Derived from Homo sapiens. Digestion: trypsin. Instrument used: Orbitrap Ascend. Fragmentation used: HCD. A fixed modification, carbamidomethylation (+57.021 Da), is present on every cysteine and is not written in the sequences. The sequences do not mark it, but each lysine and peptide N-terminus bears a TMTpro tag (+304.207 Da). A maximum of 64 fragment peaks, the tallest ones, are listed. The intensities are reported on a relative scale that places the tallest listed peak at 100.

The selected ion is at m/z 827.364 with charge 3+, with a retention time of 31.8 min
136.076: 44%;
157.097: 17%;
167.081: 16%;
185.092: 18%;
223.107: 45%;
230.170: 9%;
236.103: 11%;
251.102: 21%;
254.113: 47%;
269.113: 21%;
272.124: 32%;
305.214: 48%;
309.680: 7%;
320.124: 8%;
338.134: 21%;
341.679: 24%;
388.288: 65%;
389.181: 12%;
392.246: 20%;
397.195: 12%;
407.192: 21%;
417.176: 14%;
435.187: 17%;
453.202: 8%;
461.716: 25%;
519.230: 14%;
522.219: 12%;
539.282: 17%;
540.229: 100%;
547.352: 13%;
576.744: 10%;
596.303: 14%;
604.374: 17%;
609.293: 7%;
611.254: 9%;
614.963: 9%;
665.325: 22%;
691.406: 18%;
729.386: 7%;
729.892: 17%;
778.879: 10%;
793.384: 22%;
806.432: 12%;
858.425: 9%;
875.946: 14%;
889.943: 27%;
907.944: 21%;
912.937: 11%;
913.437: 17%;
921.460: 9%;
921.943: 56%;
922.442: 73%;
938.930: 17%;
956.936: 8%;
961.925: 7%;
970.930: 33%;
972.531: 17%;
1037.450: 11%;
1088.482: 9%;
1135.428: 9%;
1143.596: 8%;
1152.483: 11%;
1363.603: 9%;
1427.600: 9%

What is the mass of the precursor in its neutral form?
2479.070 Da; that is (m/z − 1.00728) times 3.

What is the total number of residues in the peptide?
Residue count: 17.

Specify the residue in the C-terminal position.
S (serine).

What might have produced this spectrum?
SM(+15.99)GS(+79.97)QEDDSGNKPSSYS
Certainty: almost certain

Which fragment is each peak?
y2 269.113, y5 540.229, y6 972.531, y8 1143.596, b1 392.246, b2 539.282, b3 596.303, b7 1135.428, b12^2 970.930, y2-H2O 251.102, y3-H2O 338.134, y5-H2O 522.219, b4-H3PO4 665.325, b5-H3PO4 793.384, b7-H3PO4 1037.450, b8-H3PO4 1152.483, b12-H3PO4^2 921.943, b12-H2O^2 961.925, PS-CO internal 157.097, PS-H2O internal 167.081, PS internal 185.092, PSS-H2O internal 254.113, PSS internal 272.124, PSSY internal 435.187, NK internal 547.352, GNK internal 604.374, SGNK internal 691.406, Imm-Y 136.076, intact tag 305.214, b12-H3PO4^2 iso1 922.442

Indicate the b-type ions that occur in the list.
b1, b2, b3, b7 and b12.

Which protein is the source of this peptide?
COP9 signalosome complex subunit 3 (COPS3, Q9UNS2), residues 407 to 423.

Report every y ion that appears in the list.
y2, y5, y6 and y8.